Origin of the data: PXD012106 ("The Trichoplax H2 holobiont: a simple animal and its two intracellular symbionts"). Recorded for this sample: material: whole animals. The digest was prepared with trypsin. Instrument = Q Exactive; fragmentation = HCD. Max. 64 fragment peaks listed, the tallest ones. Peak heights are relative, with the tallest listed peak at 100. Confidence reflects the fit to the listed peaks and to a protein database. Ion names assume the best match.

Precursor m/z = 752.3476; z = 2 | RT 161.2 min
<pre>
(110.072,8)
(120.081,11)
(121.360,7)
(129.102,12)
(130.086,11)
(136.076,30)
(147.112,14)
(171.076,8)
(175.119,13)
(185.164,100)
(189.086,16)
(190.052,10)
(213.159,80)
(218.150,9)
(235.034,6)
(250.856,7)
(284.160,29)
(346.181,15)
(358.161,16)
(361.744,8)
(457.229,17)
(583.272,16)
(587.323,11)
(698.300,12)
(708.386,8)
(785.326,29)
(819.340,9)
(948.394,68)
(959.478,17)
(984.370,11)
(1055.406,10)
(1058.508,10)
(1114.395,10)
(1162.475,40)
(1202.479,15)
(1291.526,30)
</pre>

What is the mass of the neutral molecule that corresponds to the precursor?
Subtract 1.00728 from the m/z and multiply the result by 2: 1502.681 Da.

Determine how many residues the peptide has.
Residue count: 13.

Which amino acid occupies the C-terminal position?
Residue: lysine (K).

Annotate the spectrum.
147.11	y1
218.15	y2
583.27	y5
698.30	y6
785.33	y7
948.39	y8
1162.48	y10
1291.53	y11
213.16	b2
457.23	b4
129.10	y1-H2O
130.09	y1-NH3
185.16	a2
358.16	int. LED
136.08	imm. Y

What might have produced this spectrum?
{"VLEDVYSDYDSAK": "high"}

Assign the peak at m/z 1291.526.
The peak at m/z 1291.526 is y11: the last 11 residues (EDVYSDYDSAK), charge 1+.

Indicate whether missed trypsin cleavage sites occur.
No missed sites.

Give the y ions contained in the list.
y1, y2, y5, y6, y7, y8, y10 and y11.

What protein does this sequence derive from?
Cytosolic purine 5'-nucleotidase (TRIADDRAFT_64353, B3SB65, Trichoplax adhaerens), residues 399 to 411.